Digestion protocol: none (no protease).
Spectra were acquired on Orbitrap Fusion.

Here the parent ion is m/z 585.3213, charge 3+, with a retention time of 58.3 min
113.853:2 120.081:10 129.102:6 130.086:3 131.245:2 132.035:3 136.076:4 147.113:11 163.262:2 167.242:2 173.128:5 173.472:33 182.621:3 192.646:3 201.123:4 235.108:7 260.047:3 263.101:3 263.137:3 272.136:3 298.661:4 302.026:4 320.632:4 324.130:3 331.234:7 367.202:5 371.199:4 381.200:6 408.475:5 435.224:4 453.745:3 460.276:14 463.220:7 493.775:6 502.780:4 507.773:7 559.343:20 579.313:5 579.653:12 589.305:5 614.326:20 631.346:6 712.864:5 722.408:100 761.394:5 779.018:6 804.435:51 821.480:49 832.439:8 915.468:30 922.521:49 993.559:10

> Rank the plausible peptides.
DRVKDFATVYVEAIK (99%)

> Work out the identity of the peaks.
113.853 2 n/a
120.081 10 imm F
129.102 6 y1-H2O
130.086 3 y1-NH3
131.245 2 n/a
132.035 3 n/a
136.076 4 imm Y
147.113 11 y1
163.262 2 n/a
167.242 2 n/a
173.128 5 internal TV-CO
173.472 33 n/a
182.621 3 n/a
192.646 3 n/a
201.123 4 internal TV
235.108 7 internal DF-CO
260.047 3 n/a
263.101 3 internal DF
263.137 3 internal VY
272.136 3 b2
298.661 4 b5-H2O++
302.026 4 n/a
320.632 4 n/a
324.130 3 n/a
331.234 7 y3
367.202 5 n/a
371.199 4 b3
381.200 6 b6++
408.475 5 n/a
435.224 4 internal ATVY
453.745 3 n/a
460.276 14 y4
463.220 7 internal YVEA
493.775 6 n/a
502.780 4 n/a
507.773 7 b9-H2O++
559.343 20 y5
579.313 5 prec-H2O+++
579.653 12 n/a
589.305 5 b10-H2O++
614.326 20 b5
631.346 6 n/a
712.864 5 n/a
722.408 100 y6
761.394 5 b6
779.018 6 n/a
804.435 51 a7
821.480 49 y7
832.439 8 b7
915.468 30 b8-H2O
922.521 49 y8
993.559 10 y9

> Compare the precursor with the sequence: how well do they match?
The calculated value is m/z 585.3210, and the resulting error is +0.6 ppm.

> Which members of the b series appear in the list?
b2, b3, b5, b6 and b7.